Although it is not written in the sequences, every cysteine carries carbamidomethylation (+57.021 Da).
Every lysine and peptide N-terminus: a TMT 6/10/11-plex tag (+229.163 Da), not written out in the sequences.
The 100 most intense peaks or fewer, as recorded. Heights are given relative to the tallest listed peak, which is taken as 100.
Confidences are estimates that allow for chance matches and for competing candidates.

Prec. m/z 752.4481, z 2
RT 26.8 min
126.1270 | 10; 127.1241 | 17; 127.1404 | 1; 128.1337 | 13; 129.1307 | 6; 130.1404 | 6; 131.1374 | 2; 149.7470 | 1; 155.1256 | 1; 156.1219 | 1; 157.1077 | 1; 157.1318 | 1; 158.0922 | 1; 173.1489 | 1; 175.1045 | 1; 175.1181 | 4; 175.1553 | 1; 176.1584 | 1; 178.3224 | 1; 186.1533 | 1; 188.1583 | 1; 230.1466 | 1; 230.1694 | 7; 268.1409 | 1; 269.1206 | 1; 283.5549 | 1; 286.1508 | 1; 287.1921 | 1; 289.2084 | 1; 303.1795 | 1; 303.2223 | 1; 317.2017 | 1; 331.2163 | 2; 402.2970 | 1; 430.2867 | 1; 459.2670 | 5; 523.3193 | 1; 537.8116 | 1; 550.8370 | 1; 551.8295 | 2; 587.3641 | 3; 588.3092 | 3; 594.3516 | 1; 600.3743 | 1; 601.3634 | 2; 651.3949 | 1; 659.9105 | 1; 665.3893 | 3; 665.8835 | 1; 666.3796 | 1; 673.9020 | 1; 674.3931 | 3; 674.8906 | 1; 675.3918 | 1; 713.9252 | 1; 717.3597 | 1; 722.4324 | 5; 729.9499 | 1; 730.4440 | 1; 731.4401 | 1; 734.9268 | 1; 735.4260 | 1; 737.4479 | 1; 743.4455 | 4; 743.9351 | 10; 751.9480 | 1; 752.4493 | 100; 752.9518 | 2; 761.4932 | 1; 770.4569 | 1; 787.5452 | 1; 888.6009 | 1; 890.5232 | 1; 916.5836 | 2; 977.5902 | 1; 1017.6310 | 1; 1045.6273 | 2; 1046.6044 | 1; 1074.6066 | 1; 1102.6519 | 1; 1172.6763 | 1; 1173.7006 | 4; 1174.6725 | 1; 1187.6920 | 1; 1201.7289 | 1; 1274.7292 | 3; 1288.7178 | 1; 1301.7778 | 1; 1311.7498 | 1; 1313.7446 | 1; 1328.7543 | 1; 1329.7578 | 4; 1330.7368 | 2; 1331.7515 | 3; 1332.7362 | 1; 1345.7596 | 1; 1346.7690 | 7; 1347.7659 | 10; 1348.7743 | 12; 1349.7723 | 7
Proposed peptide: SLKEEGVQR [confident, 99%]
Molecular formula: C59[13C]8H116N16[15N]2O20
Theoretical neutral mass: 1502.8822 Da
Intensity explained: 69%
Cleavages seen: 8 of 8
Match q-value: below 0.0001
Source protein: Alpha-taxilin (TXLNA, P40222)
Location: 254-262
Protein's organism: Homo sapiens
Precursor neutral mass: 1502.882 Da
Order not shown by the fragments: none
Explained peaks: y(1) +R (175.1181), y(2) +Q (303.1795), y(4) +GV (459.2670), y(5) +E (588.3092), y(6) +E (717.3597), y(7) +K (1074.6066), y(7)²⁺ (537.8116), y(8) +L (1187.6920), y(8)²⁺ (594.3516), b(1) +S (317.2017), b(2) +L (430.2867), b(3) +K (787.5452), b(4) +E (916.5836), b(5) +E (1045.6273), b(5)²⁺ (523.3193), b(6) +G (1102.6519), b(6)²⁺ (551.8295), b(7) +V (1201.7289), b(7)²⁺ (601.3634), b(8)²⁺ +Q (665.3893), y(1)-H2O (157.1077), y(1)-NH3 (158.0922), y(2)-NH3 (286.1508), b(8)-H2O (1311.7498), a(1) (289.2084), a(2) (402.2970), a(5) (1017.6310), p-H2O²⁺ (743.4455), p-NH3²⁺ (743.9351), p²⁺ (752.4493), whole tag (230.1694), tag reporter (126.1270), tag reporter (127.1241), tag reporter (128.1337), tag reporter (129.1307), tag reporter (130.1404), tag reporter (131.1374), p²⁺ 13C (752.9518)

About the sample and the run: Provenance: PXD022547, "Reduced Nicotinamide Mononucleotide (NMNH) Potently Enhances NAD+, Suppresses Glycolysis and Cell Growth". Organism(s): Homo sapiens. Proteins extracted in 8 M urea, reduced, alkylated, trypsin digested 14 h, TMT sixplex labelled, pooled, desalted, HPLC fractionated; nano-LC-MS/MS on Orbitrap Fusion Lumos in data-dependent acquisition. Sample details: material: cultured cells. The protease used was trypsin. Recorded with HCD fragmentation (instrument: Orbitrap Fusion Lumos).